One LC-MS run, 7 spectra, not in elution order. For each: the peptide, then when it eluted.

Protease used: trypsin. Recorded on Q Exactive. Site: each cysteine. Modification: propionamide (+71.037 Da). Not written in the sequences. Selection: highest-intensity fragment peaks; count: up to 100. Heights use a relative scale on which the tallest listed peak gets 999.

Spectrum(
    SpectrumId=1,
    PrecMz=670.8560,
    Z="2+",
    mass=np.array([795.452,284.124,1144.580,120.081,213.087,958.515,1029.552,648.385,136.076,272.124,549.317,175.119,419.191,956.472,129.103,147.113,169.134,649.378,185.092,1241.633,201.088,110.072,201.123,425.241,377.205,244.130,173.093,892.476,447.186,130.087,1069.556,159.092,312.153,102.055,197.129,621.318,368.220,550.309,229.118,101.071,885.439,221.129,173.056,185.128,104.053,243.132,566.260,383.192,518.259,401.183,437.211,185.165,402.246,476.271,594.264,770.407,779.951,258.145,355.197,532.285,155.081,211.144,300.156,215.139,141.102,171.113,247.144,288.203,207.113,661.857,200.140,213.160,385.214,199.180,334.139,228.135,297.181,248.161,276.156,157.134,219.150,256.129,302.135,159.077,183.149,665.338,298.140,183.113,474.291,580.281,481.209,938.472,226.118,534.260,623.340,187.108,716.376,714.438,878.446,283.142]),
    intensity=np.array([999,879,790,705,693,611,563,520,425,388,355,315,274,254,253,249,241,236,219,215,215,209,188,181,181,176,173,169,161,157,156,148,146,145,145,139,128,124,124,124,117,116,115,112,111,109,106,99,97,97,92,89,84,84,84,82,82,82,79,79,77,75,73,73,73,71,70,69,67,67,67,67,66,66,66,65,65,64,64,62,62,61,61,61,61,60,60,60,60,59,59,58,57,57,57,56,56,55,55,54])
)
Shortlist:
1) VPDAYFVFNLR 99%
Peak annotations:
795.452 → y6
284.124 → internal-PDA
1144.580 → y9
120.081 → imm. F
958.515 → y7
1029.552 → y8
648.385 → y5
136.076 → imm. Y
549.317 → y4
175.119 → y1
169.134 → a2
1241.633 → y10
447.186 → internal-PDAY
312.153 → b3
197.129 → b2
621.318 → y10++
383.192 → b4
402.246 → y3
355.197 → a4
532.285 → y4-NH3
288.203 → y2
Probable co-eluting peptide: DGVIADFFVTEK (2+), giving y1 147.113, b2 173.056, b3 272.124, y2 276.156, y3 377.205, y4 476.271, y5 623.340, y6 770.407, y7 885.439, y8 956.472, y9 1069.556
RT (min): 50.5

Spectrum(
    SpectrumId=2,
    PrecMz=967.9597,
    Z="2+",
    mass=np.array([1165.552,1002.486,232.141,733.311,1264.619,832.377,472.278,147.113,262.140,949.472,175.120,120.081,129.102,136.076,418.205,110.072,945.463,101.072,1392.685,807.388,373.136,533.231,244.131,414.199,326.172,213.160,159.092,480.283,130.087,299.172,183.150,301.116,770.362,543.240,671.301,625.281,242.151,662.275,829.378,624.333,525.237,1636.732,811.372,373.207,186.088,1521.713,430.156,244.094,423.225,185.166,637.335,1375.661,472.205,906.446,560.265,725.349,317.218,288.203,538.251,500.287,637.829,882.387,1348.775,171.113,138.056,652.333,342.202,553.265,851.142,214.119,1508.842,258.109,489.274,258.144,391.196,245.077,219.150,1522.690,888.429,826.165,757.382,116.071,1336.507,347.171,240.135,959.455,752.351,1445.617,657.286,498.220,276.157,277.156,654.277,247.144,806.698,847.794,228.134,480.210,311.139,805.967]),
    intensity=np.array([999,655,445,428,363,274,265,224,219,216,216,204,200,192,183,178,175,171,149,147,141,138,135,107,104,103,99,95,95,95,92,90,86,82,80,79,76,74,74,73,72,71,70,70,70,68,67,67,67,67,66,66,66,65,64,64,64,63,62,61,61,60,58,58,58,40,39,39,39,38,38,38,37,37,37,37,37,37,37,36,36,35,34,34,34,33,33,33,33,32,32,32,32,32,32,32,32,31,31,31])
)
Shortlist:
1) LGQDEQVYGLVAEDADGR 99%
Peak annotations:
1165.552 → y11
1002.486 → y10
232.141 → y2
733.311 → y7
1264.619 → y12
832.377 → y8
175.120 → y1
136.076 → imm. Y
418.205 → y4
945.463 → y9
101.072 → imm. Q
1392.685 → y13
373.136 → internal-QDE
533.231 → y5
414.199 → b4
213.160 → internal-LV
299.172 → b3
301.116 → internal-GQD
770.362 → b7
543.240 → b5
671.301 → b6
662.275 → y6
525.237 → b5-H2O
1636.732 → y15
186.088 → internal-GQ
1521.713 → y14
430.156 → internal-GQDE
244.094 → internal-QD
185.166 → internal-LV-CO
1375.661 → y13-NH3
472.205 → internal-DEQV
171.113 → b2
258.109 → internal-EQ
391.196 → internal-QVY
245.077 → internal-DE
347.171 → y3
959.455 → parent-NH3++
752.351 → b7-H2O
654.277 → b6-NH3
228.134 → internal-QV
RT (min): 36.5

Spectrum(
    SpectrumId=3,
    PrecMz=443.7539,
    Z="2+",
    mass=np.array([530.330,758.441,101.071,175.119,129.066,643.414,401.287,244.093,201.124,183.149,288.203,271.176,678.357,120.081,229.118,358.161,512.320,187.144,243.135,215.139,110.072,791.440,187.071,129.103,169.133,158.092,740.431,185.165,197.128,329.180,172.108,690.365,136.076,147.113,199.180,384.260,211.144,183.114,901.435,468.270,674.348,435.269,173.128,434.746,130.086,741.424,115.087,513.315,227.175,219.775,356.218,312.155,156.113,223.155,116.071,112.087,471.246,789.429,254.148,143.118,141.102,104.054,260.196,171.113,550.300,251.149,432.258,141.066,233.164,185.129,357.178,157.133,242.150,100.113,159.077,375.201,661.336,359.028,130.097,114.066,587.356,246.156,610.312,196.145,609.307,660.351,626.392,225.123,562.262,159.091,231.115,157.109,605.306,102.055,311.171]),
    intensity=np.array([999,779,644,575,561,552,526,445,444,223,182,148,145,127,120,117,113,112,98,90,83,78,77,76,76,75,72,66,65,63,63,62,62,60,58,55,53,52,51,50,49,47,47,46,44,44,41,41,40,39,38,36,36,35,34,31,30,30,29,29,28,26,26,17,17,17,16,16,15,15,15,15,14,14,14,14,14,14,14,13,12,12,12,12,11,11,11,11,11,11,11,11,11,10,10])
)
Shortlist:
1) GADLELLR 99%
Peak annotations:
530.330 → y4
758.441 → y6
101.071 → a2
175.119 → y1
129.066 → b2
643.414 → y5
401.287 → y3
244.093 → b3
201.124 → internal-DL-CO
288.203 → y2
271.176 → y2-NH3
229.118 → internal-DL
358.161 → internal-DLE
512.320 → y4-H2O
243.135 → internal-LE
215.139 → internal-LE-CO
187.071 → internal-AD
158.092 → y1-NH3
740.431 → y6-H2O
329.180 → a4
199.180 → internal-LL-CO
384.260 → y3-NH3
434.746 → parent-H2O++
227.175 → internal-LL
356.218 → internal-LEL
112.087 → imm. R-NH3
471.246 → internal-DLEL
357.178 → b4
159.077 → internal-AD-CO
626.392 → y5-NH3
225.123 → internal-LE-H2O
157.109 → y1-H2O
102.055 → imm. E
RT (min): 32.7

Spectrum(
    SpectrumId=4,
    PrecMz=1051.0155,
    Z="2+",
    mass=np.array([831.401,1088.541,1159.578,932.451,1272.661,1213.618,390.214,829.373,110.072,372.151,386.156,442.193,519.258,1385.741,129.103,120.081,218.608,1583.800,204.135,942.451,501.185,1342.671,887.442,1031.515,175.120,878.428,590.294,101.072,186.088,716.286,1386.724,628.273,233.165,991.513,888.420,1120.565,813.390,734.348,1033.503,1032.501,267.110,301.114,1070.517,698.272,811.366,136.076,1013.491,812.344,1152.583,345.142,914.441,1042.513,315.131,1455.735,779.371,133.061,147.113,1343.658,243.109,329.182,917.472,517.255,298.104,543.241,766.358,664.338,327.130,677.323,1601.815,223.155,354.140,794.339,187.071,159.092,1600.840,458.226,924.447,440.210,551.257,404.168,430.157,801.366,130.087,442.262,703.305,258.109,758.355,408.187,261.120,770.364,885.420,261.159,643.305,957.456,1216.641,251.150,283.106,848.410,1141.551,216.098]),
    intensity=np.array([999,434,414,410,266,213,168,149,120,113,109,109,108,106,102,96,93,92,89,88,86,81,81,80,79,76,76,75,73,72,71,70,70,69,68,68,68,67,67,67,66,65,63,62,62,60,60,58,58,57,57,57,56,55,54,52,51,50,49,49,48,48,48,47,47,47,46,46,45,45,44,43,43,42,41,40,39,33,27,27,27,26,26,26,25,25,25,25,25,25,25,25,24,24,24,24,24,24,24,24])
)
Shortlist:
1) ADGQESQLLAGVTPGSAEWGK 98%
Peak annotations:
831.401 → y8
1088.541 → y11
1159.578 → y12
932.451 → y9
1272.661 → y13
390.214 → y3
829.373 → b8
372.151 → b4
442.193 → internal-PGSAE
519.258 → y4
1385.741 → y14
129.103 → y1-H2O
1583.800 → y16-NH3
204.135 → y2
942.451 → b9
1031.515 → y10
590.294 → y5
101.072 → imm. Q
186.088 → internal-GQ
716.286 → b7
628.273 → internal-PGSAEW
813.390 → y8-H2O
734.348 → y7
301.114 → internal-DGQ
1070.517 → b11
698.272 → b7-H2O
811.366 → b8-H2O
1013.491 → b10
812.344 → b8-NH3
345.142 → internal-QES
914.441 → y9-H2O
1042.513 → parent-NH3++
315.131 → internal-GQE
147.113 → y1
329.182 → internal-SQL
327.130 → internal-QES-H2O
677.323 → y6
354.140 → b4-H2O
187.071 → b2
159.092 → imm. W
1600.840 → y16
458.226 → internal-ESQL
924.447 → b9-H2O
430.157 → internal-DGQE
130.087 → y1-NH3
258.109 → internal-QE
216.098 → a3
Probable co-eluting peptide: HEHIQLEPSALAGMAGPWR (2+), giving y1 175.120, b2 267.110, b3 404.168, b4 517.255, b7 887.442, y12 1213.618, y14 1455.735
RT (min): 40.6

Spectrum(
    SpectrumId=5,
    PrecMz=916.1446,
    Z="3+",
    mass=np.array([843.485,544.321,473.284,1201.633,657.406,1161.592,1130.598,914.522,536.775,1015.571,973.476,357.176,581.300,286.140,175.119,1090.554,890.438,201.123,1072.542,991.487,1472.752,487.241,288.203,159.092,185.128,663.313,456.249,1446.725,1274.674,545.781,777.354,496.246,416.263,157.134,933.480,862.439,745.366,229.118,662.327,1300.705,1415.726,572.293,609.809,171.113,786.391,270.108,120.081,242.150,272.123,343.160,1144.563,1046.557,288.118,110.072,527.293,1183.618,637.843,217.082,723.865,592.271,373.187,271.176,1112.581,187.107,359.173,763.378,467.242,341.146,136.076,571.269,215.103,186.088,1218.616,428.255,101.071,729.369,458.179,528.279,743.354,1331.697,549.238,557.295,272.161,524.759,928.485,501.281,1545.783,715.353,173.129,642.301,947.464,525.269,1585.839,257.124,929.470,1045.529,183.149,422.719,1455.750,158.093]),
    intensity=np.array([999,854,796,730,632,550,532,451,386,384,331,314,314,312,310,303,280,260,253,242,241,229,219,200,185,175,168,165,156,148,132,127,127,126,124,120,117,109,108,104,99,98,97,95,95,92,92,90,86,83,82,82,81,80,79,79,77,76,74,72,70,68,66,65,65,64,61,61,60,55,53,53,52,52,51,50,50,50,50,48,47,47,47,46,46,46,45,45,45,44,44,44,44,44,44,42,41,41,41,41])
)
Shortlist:
1) DLPEHANLTVALGDVADTAWLAGQLR 99%
Peak annotations:
843.485 → y7
544.321 → y5
473.284 → y4
1201.633 → y11
657.406 → y6
1161.592 → b11
1130.598 → y10
914.522 → y8
536.775 → b10-H2O++
1015.571 → y9
973.476 → b9-H2O
357.176 → internal-ALGD
581.300 → b11++
286.140 → internal-LGD
175.119 → y1
1090.554 → b10
890.438 → b8
201.123 → a2
1072.542 → b10-H2O
991.487 → b9
1472.752 → y14
487.241 → b9-H2O++
288.203 → y2
159.092 → imm. W
185.128 → internal-AL
663.313 → b6
1446.725 → b14
1274.674 → b12
545.781 → b10++
777.354 → b7
496.246 → b9++
416.263 → y3
157.134 → internal-AL-CO
862.439 → a8
229.118 → b2
662.327 → internal-PEHANL
1300.705 → y12
1415.726 → y13
572.293 → b11-H2O++
171.113 → internal-VA
270.108 → internal-ADT-H2O
242.150 → internal-QL
272.123 → internal-GDV
343.160 → internal-GDVA
1144.563 → b11-NH3
288.118 → internal-ADT
110.072 → imm. H
527.293 → y5-NH3
1183.618 → y11-H2O
637.843 → b12++
217.082 → internal-DT
723.865 → b14++
592.271 → b5
271.176 → y2-NH3
1112.581 → y10-H2O
187.107 → internal-DV-CO
359.173 → internal-TAW
215.103 → internal-DV
186.088 → internal-AN
101.071 → imm. Q
1331.697 → b13
557.295 → y10-NH3++
272.161 → internal-TVA
1545.783 → b15
715.353 → b14-NH3++
1585.839 → y15
257.124 → internal-AGQ
158.093 → y1-NH3
RT (min): 56.1

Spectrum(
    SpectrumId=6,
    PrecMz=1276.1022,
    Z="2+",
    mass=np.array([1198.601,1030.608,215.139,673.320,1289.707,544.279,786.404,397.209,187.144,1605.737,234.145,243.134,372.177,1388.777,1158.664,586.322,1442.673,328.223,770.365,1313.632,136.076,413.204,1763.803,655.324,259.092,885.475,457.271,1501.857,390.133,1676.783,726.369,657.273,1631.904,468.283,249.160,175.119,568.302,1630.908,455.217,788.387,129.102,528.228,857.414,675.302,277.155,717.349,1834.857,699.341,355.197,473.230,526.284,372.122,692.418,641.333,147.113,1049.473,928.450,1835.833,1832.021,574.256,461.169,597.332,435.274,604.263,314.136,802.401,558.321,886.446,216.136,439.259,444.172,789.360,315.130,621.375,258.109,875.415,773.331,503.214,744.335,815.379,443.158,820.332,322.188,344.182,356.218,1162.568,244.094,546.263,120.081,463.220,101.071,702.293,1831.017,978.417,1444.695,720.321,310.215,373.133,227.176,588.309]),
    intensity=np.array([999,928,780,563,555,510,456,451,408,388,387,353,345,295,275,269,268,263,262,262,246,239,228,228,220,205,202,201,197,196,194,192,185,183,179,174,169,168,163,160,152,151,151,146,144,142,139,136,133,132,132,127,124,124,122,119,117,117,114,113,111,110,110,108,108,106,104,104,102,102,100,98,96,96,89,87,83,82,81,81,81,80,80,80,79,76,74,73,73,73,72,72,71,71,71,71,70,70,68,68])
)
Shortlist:
1) TLIEEMASAYEDPSEVIEFYSK 99%
Peak annotations:
1198.601 → y10
215.139 → b2
673.320 → y5
544.279 → y4
786.404 → y6
397.209 → y3
187.144 → a2
1605.737 → y13
234.145 → y2
243.134 → internal-IE
372.177 → internal-IEE
1442.673 → y12
328.223 → b3
1313.632 → y11
136.076 → imm. Y
413.204 → internal-PSEV
1763.803 → y15
259.092 → internal-EE
885.475 → y7
457.271 → b4
390.133 → internal-EEM
1676.783 → y14
568.302 → b5-H2O
788.387 → b7
129.102 → y1-H2O
857.414 → b8-H2O
717.349 → b6
1834.857 → y16
699.341 → b6-H2O
372.122 → internal-EEM-H2O
147.113 → y1
928.450 → b9-H2O
461.169 → internal-EEMA
314.136 → internal-PSE
216.136 → y2-H2O
439.259 → b4-H2O
875.415 → b8
503.214 → internal-IEEM
356.218 → internal-LIE
120.081 → imm. F
310.215 → b3-H2O
227.176 → internal-LI
RT (min): 56.8

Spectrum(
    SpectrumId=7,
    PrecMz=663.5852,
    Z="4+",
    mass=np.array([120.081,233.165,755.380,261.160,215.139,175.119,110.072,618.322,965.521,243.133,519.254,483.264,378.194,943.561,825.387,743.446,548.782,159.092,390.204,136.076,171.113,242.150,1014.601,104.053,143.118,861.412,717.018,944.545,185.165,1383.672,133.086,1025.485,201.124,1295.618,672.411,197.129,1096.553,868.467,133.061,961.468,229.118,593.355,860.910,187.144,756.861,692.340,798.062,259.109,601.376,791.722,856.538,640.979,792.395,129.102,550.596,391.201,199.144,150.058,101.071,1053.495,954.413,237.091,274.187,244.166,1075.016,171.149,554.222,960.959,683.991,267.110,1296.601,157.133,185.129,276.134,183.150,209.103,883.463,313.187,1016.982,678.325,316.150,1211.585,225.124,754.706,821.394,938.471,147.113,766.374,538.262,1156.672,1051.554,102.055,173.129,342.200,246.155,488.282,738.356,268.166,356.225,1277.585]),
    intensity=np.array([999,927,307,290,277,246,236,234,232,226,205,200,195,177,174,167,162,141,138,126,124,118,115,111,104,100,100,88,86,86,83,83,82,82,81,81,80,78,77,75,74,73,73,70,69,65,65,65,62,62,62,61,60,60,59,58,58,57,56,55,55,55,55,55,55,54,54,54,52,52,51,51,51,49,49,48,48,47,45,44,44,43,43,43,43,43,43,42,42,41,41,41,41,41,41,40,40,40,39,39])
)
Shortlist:
1) FIELVESLAHETADMPLHVQTDR 99%
Peak annotations:
120.081 → imm. F
233.165 → a2
755.380 → y6
261.160 → b2
215.139 → internal-IE-CO
175.119 → y1
110.072 → imm. H
618.322 → y5
965.521 → y8
243.133 → internal-IE
519.254 → y4
483.264 → y8++
378.194 → y6++
825.387 → y14++
548.782 → y9++
390.204 → b3
104.053 → imm. M
861.412 → y15++ isotope
717.018 → y19+++
1383.672 → y12
1025.485 → y18++
201.124 → internal-SL
1096.553 → y9
868.467 → y7
961.468 → y17++ isotope
229.118 → internal-VE
860.910 → y15++
756.861 → y13++
692.340 → y12++
640.979 → y17+++
550.596 → y14+++
391.201 → y3
101.071 → imm. Q
1075.016 → y19++
960.959 → y17++
683.991 → y18+++
267.110 → internal-HE
157.133 → internal-LA-CO
185.129 → internal-LA
209.103 → internal-AH
1016.982 → y18-NH3++
316.150 → internal-VES
1211.585 → y10
225.124 → internal-IE-H2O
754.706 → y20+++
102.055 → imm. E
173.129 → internal-SL-CO
342.200 → internal-ELV
738.356 → y6-NH3
Probable co-eluting peptide: GIAAASLAAILEAR (2+), giving b2 171.113, b3 242.150, y2 246.155, b4 313.187, y4 488.282, y7 743.446, y9 943.561, y10 1014.601, y12 1156.672
RT (min): 52.0